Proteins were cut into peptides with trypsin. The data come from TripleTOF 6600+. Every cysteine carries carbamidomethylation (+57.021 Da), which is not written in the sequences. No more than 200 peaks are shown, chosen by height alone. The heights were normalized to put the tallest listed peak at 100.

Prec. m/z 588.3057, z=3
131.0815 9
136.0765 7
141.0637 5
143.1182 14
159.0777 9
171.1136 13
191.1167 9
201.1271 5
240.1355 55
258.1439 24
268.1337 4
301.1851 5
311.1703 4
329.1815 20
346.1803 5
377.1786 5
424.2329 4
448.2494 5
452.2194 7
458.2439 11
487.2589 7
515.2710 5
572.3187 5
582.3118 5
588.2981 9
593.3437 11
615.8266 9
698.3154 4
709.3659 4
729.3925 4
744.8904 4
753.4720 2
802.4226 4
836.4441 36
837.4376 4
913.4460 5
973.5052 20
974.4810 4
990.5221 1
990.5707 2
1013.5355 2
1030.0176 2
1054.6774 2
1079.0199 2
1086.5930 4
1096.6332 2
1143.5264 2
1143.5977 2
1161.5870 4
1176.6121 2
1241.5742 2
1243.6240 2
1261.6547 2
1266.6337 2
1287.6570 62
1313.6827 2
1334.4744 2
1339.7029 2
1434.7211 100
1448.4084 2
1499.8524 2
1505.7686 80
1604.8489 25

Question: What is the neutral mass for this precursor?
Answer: It is 1761.895 Da, since (m/z − 1.00728) × 3 gives that value.

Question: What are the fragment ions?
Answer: 131.0815 = a2 | 141.0637 = b2-H2O | 143.1182 = internal VA-CO | 159.0777 = b2 | 171.1136 = internal VA | 240.1355 = b3-H2O | 258.1439 = b3 | 311.1703 = b4-H2O | 329.1815 = b4 | 458.2439 = b5-H2O | 487.2589 = y8²⁺ | 515.2710 = b6-H2O | 572.3187 = y10²⁺ | 582.3118 = parent-H2O³⁺ | 593.3437 = y5 | 615.8266 = y11²⁺ | 709.3659 = y13-NH3²⁺ | 744.8904 = y14-NH3²⁺ | 836.4441 = y7 | 973.5052 = y8 | 1086.5930 = y9 | 1143.5977 = y10 | 1287.6570 = y12 | 1434.7211 = y13 | 1505.7686 = y14 | 1604.8489 = y15

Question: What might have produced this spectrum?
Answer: GTVAFGSGLHGWAFTVR (secure, 99%)

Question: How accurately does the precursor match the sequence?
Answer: The theoretical m/z is 588.3056, which gives an error of +0.1 ppm.

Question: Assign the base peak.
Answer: m/z 1434.7211 corresponds to y13, i.e. the last 13 residues (FGSGLHGWAFTVR), charge 1+.